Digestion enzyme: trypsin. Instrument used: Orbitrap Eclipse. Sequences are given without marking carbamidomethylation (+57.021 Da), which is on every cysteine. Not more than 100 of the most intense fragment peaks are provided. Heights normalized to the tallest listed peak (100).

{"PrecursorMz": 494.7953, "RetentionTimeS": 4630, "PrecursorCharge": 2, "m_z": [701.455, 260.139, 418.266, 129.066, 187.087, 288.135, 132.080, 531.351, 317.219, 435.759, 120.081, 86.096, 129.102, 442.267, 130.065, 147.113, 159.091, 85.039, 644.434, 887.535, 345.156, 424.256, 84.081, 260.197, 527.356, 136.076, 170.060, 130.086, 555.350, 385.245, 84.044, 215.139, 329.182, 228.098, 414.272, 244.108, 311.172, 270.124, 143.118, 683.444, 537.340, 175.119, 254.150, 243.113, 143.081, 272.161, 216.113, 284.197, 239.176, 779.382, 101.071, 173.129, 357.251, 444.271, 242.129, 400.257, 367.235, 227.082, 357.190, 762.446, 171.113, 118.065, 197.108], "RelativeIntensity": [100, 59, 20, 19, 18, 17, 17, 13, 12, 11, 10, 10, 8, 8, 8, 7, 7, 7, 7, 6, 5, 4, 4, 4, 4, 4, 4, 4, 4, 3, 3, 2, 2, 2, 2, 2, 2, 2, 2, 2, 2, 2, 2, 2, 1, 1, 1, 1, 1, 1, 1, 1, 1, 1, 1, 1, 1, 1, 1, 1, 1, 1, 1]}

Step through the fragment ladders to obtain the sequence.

For the precursor at m/z 494.7953 in charge state 2+, the neutral mass is 987.576 Da.

y ladder (C-terminus first), start = water + proton (19.018):
y1 147.113: +128.095 = K
y2 260.197: +113.084 = L/I
y3 317.219: +57.022 = G
y4 418.266: +101.047 = T
y5 531.351: +113.085 = L/I
y6 644.434: +113.083 = L/I
y7 701.455: +57.021 = G
y8 887.535: +186.080 = W
Whole peptide (MH+) minus the last y ion: 101.05 = T

b ions: N-terminus first, starting mass one proton (1.007):
b2 288.135: +287.128 = tentatively M + R, or T + W, order unknown
b3 345.156: +57.021 = G

Match: TWGLITGLK, calculated mass 987.575 Da. Note that the steps do not separate L from I.

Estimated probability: 0.99
Ion assignments: y1 = 147.113; y2 = 260.197; y3 = 317.219; y4 = 418.266; y5 = 531.351; y6 = 644.434; y7 = 701.455; y8 = 887.535; y8^2 = 444.271; b2 = 288.135; b3 = 345.156; y1-H2O = 129.102; y1-NH3 = 130.086; y4-H2O = 400.257; y7-H2O = 683.444; y8-NH3^2 = 435.759; b2-H2O = 270.124; a2 = 260.139; internal GL-CO = 143.118; internal GL = 171.113; internal IT = 215.139; internal WG-CO = 216.113; internal WG = 244.108; internal ITG-H2O = 254.150; internal ITG = 272.161; internal GLI = 284.197; internal WGL = 357.190; internal GLIT = 385.245; K-NH3 immonium = 84.081; L/I immonium = 86.096; W immonium = 159.091